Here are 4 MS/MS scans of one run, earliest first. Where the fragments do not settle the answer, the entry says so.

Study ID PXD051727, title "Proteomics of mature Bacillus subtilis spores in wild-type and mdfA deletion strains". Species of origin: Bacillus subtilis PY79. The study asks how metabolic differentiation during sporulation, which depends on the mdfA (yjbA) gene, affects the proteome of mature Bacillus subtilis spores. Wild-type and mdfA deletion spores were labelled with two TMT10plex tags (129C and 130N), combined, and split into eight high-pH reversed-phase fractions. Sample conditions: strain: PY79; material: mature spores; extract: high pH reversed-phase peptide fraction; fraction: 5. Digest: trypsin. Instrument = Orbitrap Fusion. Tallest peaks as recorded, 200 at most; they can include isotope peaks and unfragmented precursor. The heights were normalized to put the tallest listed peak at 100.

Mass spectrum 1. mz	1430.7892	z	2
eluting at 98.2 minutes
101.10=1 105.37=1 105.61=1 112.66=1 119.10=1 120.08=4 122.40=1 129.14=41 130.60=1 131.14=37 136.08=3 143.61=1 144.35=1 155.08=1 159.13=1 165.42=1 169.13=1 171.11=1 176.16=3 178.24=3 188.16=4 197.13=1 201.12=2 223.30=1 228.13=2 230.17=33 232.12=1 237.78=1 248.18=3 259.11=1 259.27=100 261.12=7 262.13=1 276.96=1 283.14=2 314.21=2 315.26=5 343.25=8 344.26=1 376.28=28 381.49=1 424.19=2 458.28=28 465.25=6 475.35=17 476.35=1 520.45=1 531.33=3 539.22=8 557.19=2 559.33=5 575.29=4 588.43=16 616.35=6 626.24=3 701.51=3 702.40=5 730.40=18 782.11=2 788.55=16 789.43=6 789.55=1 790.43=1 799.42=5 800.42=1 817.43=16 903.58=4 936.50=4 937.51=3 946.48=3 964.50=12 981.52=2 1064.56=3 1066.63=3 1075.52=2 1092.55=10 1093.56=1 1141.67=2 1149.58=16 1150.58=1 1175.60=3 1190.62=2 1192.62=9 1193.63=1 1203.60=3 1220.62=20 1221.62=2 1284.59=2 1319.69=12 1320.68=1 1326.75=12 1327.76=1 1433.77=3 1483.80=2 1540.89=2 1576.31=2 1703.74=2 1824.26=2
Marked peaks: y1 376.28; y2 475.35; y3 588.43; y4 701.51; y5 788.55; y6 903.58; y7 1066.63; y9 1326.75; y11 1540.89; b1 343.25; b2 458.28; b3 559.33; b4 616.35; b5 730.40; b6 817.43; b7 964.50; b8 1092.55; b9 1149.58; b10 1220.62; b11 1319.69; b6-H2O 799.42; b7-H2O 946.48; a1 315.26; a3 531.33; a5 702.40; a6 789.43; a7 936.50; a8 1064.56; a10 1192.62; int(AV) 171.11; int(SL) 201.12; int(GAV) 228.13; int(GNS) 259.11; int(PY) 261.12; int(VIT) 314.21; int(PYY) 424.19; int(PYYD) 539.22; int(PYYDS) 626.24; imm F 120.08; imm Y 136.08; intact tag 230.17; tag reporter 129.14; tag reporter 131.14; int(PY) M+1 262.13; b1 M+1 344.26; y2 M+1 476.35; y5 M+1 789.55; a6 M+1 790.43; b6-H2O M+1 800.42; b8 M+1 1093.56; b9 M+1 1150.58; a10 M+1 1193.63; b10 M+1 1221.62; b11 M+1 1320.68; y9 M+1 1327.76
Peptide: (+229.16)-LDTGNSFQGAVITPYYDSLLVK(+229.16) selected as M+1
Posterior probability: 0.99
Could also be: none in contention

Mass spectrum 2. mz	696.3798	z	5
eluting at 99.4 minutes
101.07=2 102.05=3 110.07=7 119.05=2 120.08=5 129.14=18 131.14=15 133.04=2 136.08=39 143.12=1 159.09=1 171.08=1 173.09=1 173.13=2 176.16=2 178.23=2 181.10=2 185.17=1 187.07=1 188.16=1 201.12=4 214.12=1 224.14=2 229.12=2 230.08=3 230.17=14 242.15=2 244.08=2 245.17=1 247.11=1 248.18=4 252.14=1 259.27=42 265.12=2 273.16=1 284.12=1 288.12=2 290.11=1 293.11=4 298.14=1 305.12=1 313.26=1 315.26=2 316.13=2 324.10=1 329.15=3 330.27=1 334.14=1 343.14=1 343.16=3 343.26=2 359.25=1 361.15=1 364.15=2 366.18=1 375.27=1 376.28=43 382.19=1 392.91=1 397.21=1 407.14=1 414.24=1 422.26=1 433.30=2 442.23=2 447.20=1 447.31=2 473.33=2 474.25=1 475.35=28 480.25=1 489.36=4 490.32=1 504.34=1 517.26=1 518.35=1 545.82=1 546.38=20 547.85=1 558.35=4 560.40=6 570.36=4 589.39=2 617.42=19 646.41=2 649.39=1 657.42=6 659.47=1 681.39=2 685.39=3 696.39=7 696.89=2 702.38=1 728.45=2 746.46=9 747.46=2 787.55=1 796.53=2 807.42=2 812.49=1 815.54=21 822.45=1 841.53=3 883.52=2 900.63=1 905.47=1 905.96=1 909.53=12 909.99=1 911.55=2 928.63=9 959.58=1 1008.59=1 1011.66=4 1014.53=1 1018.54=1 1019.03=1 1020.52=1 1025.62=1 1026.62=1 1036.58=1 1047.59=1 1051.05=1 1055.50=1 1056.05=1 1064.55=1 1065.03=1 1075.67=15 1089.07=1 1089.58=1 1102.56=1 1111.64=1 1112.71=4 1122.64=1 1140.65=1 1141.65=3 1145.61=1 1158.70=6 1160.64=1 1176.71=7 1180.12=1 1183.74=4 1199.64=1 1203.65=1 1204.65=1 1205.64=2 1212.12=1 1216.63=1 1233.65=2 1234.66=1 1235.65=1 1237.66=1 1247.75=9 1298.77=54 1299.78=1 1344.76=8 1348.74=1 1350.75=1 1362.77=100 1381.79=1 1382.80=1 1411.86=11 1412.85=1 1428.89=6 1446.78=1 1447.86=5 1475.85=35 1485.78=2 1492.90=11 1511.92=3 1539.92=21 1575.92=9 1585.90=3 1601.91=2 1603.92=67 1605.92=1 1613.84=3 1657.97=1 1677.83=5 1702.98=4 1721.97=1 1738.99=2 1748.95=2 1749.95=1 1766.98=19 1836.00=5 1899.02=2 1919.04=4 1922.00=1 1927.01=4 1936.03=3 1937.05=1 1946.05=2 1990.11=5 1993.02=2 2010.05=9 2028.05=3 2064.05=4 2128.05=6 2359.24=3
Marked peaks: y1 376.28; y2 475.35; y3 546.38; y4 617.42; y5 746.46; y6 909.53; y7 1008.59; y8 1122.64; y9 1237.66; y10 1350.75; b1 343.26; b3 815.54; b4 928.63; b5 1075.67; b6 1176.71; b7 1247.75; b8 1362.77; b9 1475.85; b10 1603.92; b11 1766.98; b12 1927.01; b13 2028.05; b13++ 1014.53; y1-NH3 359.25; y5-H2O 728.45; b5-CH4SO 1011.66; b6-CH4SO 1112.71; b6-H2O 1158.70; b7-CH4SO 1183.74; b8-H2O 1344.76; b9-CH4SO 1411.86; b10-CH4SO 1539.92; b10-H2O 1585.90; b11-CH4SO 1702.98; b13-H2O 2010.05; a1 315.26; a3 787.55; a4 900.63; a9 1447.86; a10 1575.92; a11 1738.99; a12 1899.02; int(TA) 173.09; int(TV-CO) 173.13; int(AD) 187.07; int(TV) 201.12; int(NV) 214.12; int(DL) 229.12; int(DN) 230.08; int(LQ) 242.15; int(YE-CO) 265.12; int(TAD) 288.12; int(YE) 293.11; int(YC(+57.02)) 324.10; int(DNV) 329.15; int(C(+57.02)TV-H2O) 343.14; int(LDN) 343.16; int(C(+57.02)TV) 361.15; int(YEA) 364.15; int(VLDN) 442.23; imm Q 101.07; imm E 102.05; imm C(cam) 133.04; imm Y 136.08; intact tag 230.17; tag reporter 129.14; tag reporter 131.14
Peptide: (+229.16)-IK(+229.16)DLM(+15.99)TADLQYC(+57.02)TVLDNVYEAAVK(+229.16) selected as M+1
Posterior probability: 0.95
Could also be: none in contention

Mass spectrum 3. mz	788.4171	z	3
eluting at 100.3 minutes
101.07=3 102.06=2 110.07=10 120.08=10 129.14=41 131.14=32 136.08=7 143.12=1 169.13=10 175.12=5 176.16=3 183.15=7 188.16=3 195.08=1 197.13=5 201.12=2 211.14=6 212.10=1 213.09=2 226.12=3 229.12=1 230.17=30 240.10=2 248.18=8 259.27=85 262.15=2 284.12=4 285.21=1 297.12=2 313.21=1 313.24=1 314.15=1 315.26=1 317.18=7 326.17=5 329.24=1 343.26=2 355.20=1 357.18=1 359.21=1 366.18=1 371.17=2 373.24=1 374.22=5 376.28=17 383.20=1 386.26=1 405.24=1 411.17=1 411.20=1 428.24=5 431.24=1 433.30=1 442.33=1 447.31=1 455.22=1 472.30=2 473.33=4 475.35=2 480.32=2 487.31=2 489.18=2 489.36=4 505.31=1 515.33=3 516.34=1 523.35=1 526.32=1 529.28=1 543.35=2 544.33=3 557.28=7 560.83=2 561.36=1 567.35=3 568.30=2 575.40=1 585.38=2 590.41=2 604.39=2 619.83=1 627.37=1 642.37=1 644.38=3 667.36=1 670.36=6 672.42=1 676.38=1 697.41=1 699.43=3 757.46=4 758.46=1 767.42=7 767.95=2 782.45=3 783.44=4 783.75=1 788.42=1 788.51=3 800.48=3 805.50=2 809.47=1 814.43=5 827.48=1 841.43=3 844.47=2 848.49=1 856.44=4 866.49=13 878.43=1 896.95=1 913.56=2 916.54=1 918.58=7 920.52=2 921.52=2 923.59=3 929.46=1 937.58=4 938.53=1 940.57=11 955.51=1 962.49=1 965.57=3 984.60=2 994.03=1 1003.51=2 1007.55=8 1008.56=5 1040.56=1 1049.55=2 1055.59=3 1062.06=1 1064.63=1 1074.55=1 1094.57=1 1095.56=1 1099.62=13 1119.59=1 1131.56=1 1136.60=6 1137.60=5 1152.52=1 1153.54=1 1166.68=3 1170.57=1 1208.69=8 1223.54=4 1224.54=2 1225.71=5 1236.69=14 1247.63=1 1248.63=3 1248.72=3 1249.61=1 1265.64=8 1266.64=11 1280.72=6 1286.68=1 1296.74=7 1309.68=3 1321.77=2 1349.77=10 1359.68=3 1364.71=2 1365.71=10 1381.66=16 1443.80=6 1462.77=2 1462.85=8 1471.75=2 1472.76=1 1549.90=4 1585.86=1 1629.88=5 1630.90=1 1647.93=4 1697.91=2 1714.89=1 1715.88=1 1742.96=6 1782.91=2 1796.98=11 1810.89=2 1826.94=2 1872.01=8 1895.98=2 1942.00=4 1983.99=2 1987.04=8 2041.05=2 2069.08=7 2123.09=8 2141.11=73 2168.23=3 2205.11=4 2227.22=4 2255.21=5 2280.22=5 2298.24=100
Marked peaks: y1 376.28; y2 489.36; y3 590.41; y6 805.50; y7 918.58; y8 1055.59; y10 1225.71; y11 1296.74; y12 1443.80; y13 1629.88; y14 1742.96; y15 1872.01; y16 1987.04; y16++ 994.03; b2-CH4SO 428.24; b3-CH4SO 557.28; b4-CH4SO 670.36; b5-CH4SO 856.44; b6-CH4SO 1003.51; b7-CH4SO 1074.55; b8-CH4SO 1131.56; b10-CH4SO 1381.66; b15-CH4SO 1810.89; p+++ 788.42; imm E 102.06; imm F 120.08; intact tag 230.17; tag reporter 129.14; tag reporter 131.14
Peptide: (+229.16)-M(+15.99)DEIWFAGIDLGGTTIK(+229.16) and a sodium ion in place of a proton (+21.982 Da), position not fixed by the fragments
Posterior probability: 0.40
Could also be: none in contention

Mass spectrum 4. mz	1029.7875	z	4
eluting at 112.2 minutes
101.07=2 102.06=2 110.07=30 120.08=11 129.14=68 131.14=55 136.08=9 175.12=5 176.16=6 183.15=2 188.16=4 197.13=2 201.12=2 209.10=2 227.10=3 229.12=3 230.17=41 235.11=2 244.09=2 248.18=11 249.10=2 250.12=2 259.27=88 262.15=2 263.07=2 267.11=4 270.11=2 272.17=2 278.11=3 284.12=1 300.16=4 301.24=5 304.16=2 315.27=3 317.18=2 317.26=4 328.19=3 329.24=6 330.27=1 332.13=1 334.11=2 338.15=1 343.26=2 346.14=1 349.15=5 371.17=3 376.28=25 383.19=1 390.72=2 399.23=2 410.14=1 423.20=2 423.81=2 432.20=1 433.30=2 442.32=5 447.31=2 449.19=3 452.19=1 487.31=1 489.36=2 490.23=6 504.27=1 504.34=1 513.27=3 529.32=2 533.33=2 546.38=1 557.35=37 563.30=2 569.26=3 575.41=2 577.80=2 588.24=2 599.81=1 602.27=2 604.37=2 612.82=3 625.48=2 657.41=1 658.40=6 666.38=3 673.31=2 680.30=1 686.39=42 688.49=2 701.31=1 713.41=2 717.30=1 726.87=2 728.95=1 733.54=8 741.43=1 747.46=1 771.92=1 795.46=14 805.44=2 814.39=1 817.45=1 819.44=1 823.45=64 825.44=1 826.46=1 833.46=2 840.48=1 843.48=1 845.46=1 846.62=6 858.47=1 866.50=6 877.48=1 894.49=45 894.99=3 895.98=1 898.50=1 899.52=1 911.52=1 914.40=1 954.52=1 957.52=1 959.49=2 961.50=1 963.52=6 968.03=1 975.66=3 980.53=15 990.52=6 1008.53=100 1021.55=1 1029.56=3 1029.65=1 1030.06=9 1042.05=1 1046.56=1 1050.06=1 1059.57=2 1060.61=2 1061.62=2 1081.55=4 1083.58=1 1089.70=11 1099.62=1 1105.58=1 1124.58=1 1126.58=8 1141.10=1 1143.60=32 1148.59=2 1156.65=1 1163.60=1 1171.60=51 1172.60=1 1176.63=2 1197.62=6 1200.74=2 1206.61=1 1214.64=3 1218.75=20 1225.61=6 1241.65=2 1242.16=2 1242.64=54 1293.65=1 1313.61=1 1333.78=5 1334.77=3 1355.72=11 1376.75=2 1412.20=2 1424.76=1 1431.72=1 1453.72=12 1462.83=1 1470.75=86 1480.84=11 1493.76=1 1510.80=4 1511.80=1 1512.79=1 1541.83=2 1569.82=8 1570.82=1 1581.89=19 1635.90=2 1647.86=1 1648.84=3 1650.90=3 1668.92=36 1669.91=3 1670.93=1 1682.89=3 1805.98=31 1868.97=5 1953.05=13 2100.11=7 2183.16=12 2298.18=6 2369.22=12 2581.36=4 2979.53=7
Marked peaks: y1 376.28; y2 733.54; y3 846.62; y3++ 423.81; y4 975.66; y5 1089.70; y6 1218.75; y7 1333.78; y8 1480.84; y9 1581.89; y10 1668.92; y11 1805.98; y12 1953.05; y13 2100.11; b1 329.24; b2 442.32; b3 557.35; b4 686.39; b5 823.45; b6 894.49; b7 1008.53; b8 1171.60; b9 1242.64; b10 1355.72; b11 1470.75; b12 1569.82; b13 1682.89; b14++ 877.48; b15 1868.97; y6-H2O 1200.74; y8-H2O 1462.83; y10-H2O 1650.90; y10-NH3++ 826.46; y12-H2O++ 968.03; y13-NH3++ 1042.05; y14-CH4SO 2183.16; y15-CH4SO 2298.18; y16-CH4SO 2369.22; b5-H2O 805.44; b7-H2O 990.52; b9-NH3 1225.61; b9-H2O++ 612.82; b11-NH3 1453.72; b11-H2O++ 726.87; a1 301.24; a4 658.40; a5 795.46; a6 866.50; a8 1143.60; a9 1214.64; a12 1541.83; int(LD-CO) 201.12; int(HA) 209.10; int(LD) 229.12; int(YA) 235.11; int(EN) 244.09; int(EH-H2O) 249.10; int(NY-CO) 250.12; int(DM(+15.99)) 263.07; int(EH) 267.11; int(NY) 278.11; int(ALD) 300.16; int(LDV) 328.19; int(ADM(+15.99)) 334.11; int(EHA) 338.15; int(ANY) 349.15; int(ALDV) 399.23; int(DM(+15.99)F) 410.14; int(FFH) 432.20; int(EHAN) 452.19; imm E 102.06; imm H 110.07; imm F 120.08; imm Y 136.08; intact tag 230.17; tag reporter 129.14; tag reporter 131.14; b8 M+1 1172.60; y7 M+1 1334.77; b12 M+1 1570.82
Peptide: (+229.16)-VLDEHANYALDVLADM(+15.99)FFHSTFDENELK(+229.16)K(+229.16) selected as M+1
Posterior probability: 0.99
Could also be: none in contention